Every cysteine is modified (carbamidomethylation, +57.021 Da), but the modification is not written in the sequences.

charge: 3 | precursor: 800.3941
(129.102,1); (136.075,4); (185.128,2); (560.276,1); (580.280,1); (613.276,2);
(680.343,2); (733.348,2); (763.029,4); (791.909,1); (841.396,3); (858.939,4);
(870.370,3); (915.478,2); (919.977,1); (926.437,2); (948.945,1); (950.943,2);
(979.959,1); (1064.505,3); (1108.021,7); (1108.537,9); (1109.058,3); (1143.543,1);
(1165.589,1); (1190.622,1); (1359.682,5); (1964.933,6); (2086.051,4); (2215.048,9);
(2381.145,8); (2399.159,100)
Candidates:
1. LASYLDKVQALEEANNDLENK with a sodium ion in place of a proton (+21.982 Da); the site is not settled	low
Labelled peaks:
ion	m/z
y1-H2O	129.102
immonium Y	136.075
b2	185.128
y16++	926.437
b17++	948.945
y18++	1064.505
y19++	1108.021
y20++	1143.543
y17	1964.933
y19	2215.048
parent	2399.159

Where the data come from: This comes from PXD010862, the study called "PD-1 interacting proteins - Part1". Origin (species): Mus musculus. Short-term expanded CD4+ T cells were lysed in n-dodecyl-β-maltoside buffer. Affinity purification was on Strep-Tactin beads with D-biotin elution, then tryptic digestion. Analysis was on an Orbitrap Fusion Lumos using DDA HCD for the spectral library and SWATH-MS for quantification. Experimental condition: material: CD4+ effector T cells; extract: Strep-Tactin affinity purification of PD-1 complexes. The digest was prepared with trypsin. MS/MS acquired on Orbitrap Fusion Lumos. Note that fragments of known charge are reported as if singly charged.